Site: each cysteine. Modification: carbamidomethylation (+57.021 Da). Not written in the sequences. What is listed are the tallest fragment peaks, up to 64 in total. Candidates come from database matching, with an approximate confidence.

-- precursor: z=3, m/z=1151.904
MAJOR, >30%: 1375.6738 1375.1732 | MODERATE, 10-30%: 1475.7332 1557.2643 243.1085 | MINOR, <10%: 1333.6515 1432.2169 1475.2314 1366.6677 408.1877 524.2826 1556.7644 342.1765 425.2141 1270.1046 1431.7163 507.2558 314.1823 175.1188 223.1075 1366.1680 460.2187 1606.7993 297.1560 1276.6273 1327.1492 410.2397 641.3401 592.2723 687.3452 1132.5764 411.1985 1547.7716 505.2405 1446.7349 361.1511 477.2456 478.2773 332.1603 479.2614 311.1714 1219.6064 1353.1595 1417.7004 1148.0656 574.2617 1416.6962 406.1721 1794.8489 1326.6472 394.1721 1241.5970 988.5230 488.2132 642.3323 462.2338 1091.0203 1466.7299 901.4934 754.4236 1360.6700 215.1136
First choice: GGQVYSIPLGGMLTRESCTIGGSGSSFIYGFVR [confident, 99%]
Mods: only the fixed ones | Calculated monoisotopic mass: 3452.6857 Da | Intensity explained: 84% | Bond coverage: 22 of 32 | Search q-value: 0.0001 | Protein's organism: Drosophila melanogaster | Residues the ladder does not order: G1-Q3, G11-L13, T14-E16, S17-C18, G24-S25, G30-V32
Assignments: y1 at 175.1188, a3 at 215.1136, b3 at 243.1085, a4 at 314.1823, b4 at 342.1765, a5 at 477.2456, y4 at 478.2773, b5-NH3 at 488.2132, b5 at 505.2405, b6-H2O at 574.2617, b6 at 592.2723, y5 at 641.3401, b7-H2O at 687.3452, y6 at 754.4236, y7 at 901.4934, y8 at 988.5230, y20^2 at 1091.0203, y10 at 1132.5764, y11 at 1219.6064, y23^2 at 1241.5970, y24^2 at 1270.1046, y12 at 1276.6273, y25^2 at 1326.6472, y25^2 isotope at 1327.1492, y13 at 1333.6515, y26-H2O^2 at 1366.1680, y26-NH3^2 at 1366.6677, y26^2 at 1375.1732, y26^2 isotope at 1375.6738, y27^2 at 1431.7163, y27^2 isotope at 1432.2169, y14 at 1446.7349, y28-NH3^2 at 1466.7299, y28^2 at 1475.2314, y28^2 isotope at 1475.7332, y15 at 1547.7716, y29^2 at 1556.7644, y29^2 isotope at 1557.2643, y17 at 1794.8489

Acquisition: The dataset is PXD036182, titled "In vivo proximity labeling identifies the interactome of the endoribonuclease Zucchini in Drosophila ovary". Organism(s): Drosophila melanogaster. Sample conditions: material: ovary; genotype: transgenic Zucchini-TurboID; treatment: bait: Zucchini-TurboID; extract: streptavidin-enriched biotinylated peptides. Proteolysis was carried out with trypsin. The fragmentation method was HCD, and the measurements were made on Orbitrap Eclipse.